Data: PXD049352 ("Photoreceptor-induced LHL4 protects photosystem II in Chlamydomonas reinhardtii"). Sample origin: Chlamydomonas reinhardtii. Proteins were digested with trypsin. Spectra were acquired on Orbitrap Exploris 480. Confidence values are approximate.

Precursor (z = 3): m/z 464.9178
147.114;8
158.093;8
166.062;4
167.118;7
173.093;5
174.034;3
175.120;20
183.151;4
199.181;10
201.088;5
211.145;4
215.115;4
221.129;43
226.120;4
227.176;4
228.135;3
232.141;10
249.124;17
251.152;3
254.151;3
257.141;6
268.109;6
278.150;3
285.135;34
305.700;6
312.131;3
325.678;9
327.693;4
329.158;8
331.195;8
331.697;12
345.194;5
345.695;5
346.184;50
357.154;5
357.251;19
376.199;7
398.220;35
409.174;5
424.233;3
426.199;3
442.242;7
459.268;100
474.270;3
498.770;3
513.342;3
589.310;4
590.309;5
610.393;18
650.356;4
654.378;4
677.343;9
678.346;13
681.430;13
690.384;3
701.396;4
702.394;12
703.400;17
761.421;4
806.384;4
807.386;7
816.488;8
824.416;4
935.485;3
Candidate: FHLPE(-h2o)AEKLNGR, 0.65 / FHLPEAE(-h2o)KLNGR, 0.20 / none of these, 0.15
Same sequence; the site is what is uncertain.
Observed mass: 1391.732 Da
Peak assignments, assuming the first:
y1-NH3: 158.093
int(AE-CO): 173.093
y1: 175.120
int(LP-CO): 183.151
int(AE): 201.088
int(LP): 211.145
y2-NH3: 215.115
int(LN): 228.135
y2: 232.141
int(HL): 251.152
a2: 257.141
b2: 285.135
y3-NH3: 329.158
y3: 346.184
b3: 398.220
int(PE(-h2o)AE): 409.174
y4-NH3: 442.242
y4: 459.268
int(PE(-h2o)AEKL): 650.356
b6: 677.343
b7: 806.384